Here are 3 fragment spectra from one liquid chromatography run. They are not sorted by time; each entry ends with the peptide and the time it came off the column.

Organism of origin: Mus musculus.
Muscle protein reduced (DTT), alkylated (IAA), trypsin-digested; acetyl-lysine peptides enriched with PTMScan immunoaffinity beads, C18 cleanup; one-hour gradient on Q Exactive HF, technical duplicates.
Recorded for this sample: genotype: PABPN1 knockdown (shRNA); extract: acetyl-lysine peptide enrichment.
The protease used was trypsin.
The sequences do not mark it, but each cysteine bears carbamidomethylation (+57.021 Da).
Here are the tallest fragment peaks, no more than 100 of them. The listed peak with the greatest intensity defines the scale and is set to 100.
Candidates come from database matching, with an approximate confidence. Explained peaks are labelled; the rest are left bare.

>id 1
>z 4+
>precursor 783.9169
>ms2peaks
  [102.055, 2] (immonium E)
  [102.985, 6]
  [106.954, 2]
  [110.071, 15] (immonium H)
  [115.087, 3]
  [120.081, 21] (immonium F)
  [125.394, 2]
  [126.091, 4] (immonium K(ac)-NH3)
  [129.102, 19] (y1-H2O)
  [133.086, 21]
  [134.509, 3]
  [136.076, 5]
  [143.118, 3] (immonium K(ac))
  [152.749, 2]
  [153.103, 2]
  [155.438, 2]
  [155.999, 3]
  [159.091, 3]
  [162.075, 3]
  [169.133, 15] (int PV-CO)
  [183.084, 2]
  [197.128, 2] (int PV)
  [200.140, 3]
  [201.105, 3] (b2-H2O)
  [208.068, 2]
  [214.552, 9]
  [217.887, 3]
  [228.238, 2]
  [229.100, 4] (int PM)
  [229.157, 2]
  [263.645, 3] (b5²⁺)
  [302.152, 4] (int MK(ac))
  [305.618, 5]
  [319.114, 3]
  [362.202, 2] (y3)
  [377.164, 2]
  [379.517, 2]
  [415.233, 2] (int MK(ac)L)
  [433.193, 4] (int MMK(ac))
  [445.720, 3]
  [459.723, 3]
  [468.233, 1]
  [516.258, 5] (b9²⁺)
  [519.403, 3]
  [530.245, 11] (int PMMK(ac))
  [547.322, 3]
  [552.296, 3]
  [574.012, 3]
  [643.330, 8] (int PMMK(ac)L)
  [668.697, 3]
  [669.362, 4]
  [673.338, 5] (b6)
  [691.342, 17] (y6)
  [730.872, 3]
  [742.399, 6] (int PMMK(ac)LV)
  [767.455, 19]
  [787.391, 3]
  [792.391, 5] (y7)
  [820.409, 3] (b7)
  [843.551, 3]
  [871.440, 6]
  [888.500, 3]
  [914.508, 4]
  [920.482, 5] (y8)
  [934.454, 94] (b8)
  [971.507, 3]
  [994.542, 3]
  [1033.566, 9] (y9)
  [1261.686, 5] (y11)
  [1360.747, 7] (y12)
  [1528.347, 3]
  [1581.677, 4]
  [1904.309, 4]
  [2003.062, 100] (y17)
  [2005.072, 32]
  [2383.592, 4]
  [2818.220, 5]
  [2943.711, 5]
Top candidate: FAGLHFFNPVPMMK(ac)LVEVIKTPMTSQK
Probability correct: 99%
Could also be: none close
tR = 79.1 min

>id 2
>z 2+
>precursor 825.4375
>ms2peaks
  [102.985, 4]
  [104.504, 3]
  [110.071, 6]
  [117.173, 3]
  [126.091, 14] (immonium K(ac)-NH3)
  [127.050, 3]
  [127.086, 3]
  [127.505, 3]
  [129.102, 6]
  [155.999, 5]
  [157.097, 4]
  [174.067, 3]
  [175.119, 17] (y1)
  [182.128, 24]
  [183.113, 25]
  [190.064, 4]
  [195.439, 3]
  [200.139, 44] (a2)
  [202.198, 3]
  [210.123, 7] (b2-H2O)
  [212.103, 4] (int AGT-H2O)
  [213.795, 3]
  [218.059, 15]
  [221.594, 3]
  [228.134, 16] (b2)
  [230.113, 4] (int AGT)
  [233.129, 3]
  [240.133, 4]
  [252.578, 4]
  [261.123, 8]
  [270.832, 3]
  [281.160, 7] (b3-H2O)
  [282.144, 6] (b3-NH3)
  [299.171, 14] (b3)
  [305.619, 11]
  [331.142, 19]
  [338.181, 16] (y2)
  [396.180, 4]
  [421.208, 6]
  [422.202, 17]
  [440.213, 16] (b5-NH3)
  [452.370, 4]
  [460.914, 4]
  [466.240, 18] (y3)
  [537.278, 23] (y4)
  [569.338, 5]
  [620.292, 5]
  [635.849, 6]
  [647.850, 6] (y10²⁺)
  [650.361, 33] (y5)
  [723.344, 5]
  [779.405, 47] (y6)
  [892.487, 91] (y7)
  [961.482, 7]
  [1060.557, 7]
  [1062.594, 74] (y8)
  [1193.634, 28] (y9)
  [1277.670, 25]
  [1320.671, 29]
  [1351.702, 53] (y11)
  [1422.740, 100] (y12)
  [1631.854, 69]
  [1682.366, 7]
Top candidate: QVAGTMK(ac)LELAQYR
Probability correct: 99%
Could also be: none close
tR = 56.9 min

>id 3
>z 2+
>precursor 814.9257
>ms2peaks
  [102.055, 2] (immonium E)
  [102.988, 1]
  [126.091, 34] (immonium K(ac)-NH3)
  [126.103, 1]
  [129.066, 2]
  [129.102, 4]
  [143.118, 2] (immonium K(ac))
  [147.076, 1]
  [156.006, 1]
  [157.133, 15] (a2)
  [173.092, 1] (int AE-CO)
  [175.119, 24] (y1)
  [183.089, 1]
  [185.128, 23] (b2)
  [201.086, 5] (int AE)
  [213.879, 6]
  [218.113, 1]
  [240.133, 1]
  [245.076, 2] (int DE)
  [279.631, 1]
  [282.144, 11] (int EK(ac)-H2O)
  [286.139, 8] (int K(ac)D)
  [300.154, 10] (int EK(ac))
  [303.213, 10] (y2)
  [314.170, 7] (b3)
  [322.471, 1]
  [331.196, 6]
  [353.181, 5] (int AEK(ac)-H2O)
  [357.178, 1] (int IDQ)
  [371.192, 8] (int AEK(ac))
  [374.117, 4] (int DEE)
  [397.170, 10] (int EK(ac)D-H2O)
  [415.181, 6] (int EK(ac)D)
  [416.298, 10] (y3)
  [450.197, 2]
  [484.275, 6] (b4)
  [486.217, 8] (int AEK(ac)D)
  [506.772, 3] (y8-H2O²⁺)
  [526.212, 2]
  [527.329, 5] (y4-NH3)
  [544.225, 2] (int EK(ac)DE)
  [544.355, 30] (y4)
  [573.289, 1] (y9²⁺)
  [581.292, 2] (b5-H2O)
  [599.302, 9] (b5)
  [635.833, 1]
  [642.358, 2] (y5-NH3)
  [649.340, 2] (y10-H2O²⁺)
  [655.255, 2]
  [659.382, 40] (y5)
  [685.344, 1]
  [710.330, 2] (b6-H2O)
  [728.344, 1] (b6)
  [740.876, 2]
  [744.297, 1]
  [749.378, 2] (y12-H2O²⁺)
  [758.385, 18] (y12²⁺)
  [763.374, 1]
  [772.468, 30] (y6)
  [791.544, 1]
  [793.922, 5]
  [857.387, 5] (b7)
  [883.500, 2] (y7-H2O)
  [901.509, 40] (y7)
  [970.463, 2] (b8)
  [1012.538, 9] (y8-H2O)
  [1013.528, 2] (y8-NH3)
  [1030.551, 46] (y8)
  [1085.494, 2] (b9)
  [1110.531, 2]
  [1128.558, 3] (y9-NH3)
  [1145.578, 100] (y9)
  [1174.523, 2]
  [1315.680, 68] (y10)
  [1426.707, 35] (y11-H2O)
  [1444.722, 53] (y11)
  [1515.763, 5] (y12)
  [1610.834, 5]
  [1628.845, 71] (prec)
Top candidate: IAEK(ac)DEEIDQLKR
Probability correct: 99%
Could also be: none close
tR = 40.6 min